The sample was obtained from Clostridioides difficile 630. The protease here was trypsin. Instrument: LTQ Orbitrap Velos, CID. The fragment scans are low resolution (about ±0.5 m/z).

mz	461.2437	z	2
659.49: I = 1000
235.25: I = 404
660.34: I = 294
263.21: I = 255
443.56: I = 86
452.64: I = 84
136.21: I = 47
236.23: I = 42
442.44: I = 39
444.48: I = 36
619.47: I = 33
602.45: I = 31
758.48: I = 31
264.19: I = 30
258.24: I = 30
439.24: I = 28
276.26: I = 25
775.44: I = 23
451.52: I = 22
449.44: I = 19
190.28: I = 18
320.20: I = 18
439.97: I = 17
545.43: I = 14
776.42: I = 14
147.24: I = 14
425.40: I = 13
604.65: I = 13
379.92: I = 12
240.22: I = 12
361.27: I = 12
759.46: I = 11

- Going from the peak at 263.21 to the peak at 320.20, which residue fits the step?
  gap=56.99; residue=glycine (G); residue mass=57.02

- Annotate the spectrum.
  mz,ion
602.45,y6
659.49,y7
263.21,b2
320.20,b3
775.44,b8
258.24,y2-NH3
235.25,a2
619.47,a7
452.64,p-H2O(2+)
660.34,y7 isotope
776.42,b8 isotope

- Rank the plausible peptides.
  YVGGGNVQK, probability 99%